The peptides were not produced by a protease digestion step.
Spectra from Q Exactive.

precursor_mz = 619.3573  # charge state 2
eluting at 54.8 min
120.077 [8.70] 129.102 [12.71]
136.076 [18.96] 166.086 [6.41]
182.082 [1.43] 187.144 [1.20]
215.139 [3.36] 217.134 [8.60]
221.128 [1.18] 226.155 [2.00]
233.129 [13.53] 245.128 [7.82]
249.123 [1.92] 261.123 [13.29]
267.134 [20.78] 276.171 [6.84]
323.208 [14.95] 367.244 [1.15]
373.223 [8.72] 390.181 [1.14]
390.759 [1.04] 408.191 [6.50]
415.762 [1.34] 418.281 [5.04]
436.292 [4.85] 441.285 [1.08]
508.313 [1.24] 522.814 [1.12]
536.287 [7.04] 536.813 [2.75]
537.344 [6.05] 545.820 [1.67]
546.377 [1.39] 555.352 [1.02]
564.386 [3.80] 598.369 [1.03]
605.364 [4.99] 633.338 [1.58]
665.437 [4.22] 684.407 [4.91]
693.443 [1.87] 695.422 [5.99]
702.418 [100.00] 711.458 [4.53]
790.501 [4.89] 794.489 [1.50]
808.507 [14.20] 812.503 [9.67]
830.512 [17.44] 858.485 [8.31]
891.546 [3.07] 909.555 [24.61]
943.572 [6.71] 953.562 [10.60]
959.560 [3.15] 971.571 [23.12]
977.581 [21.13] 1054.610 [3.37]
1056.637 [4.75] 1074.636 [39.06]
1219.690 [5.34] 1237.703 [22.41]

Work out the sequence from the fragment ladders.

A precursor at m/z 619.3573 with charge 2+ means a neutral mass of 1236.700 Da.

y ions: C-terminus first, starting mass water plus a proton (19.018):
y1 166.086: +147.068 = F
y2 267.134: +101.048 = T
y4 508.313: +241.179 = a gap, perhaps K + L/I
y5 605.364: +97.051 = P
y6 702.418: +97.054 = P
y7 830.512: +128.094 = K
y8 977.581: +147.069 = F
y9 1074.636: +97.055 = P
Taking the last y ion from MH+ leaves 163.07 = Y

Starting from a proton (1.007), the b series reads from the N-terminus:
b2 261.123: +260.116 = a gap, perhaps L/I + M(+15.99), or P + Y
b3 408.191: +147.068 = F
b4 536.287: +128.096 = K
b5 633.338: +97.051 = P
b7 858.485: +225.147 = a gap, perhaps K + P
b8 971.571: +113.086 = L/I
Interval from the last b ion to the full peptide (MH+ less H2O): 248.13 = a gap, perhaps F + T

Across the two ladders, b 858.485 to the complement of y 508.313: 128.08 = K

The spectrum is assigned to YPFKPPKITF, calculated mass 1236.691 Da. Caveat: nothing in these steps tells L from I.

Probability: 99%
Assignments: 166.086 [y1+ +F], 267.134 [y2+ +T], 508.313 [y4+ +KI], 605.364 [y5+ +P], 702.418 [y6+ +P], 830.512 [y7+ +K], 415.762 [y7++], 977.581 [y8+ +F], 1074.636 [y9+ +P], 261.123 [b2+ +YP], 408.191 [b3+ +F], 536.287 [b4+ +K], 633.338 [b5+ +P], 858.485 [b7+ +PK], 971.571 [b8+ +I], 536.813 [b9++ +T], 249.123 [y2-H2O+], 684.407 [y6-H2O+], 812.503 [y7-H2O+], 390.181 [b3-H2O+], 953.562 [b8-H2O+], 1054.610 [b9-H2O+], 233.129 [a2+], 943.572 [a8+], 1237.703 [parent+], 187.144 [internal-IT-CO], 215.139 [internal-IT], 217.134 [internal-PF-CO], 226.155 [internal-KP], 245.128 [internal-PF], 276.171 [internal-FK], 323.208 [internal-KPP], 373.223 [internal-PFK], 436.292 [internal-PPKI], 695.422 [internal-PFKPPK], 136.076 [Imm-Y]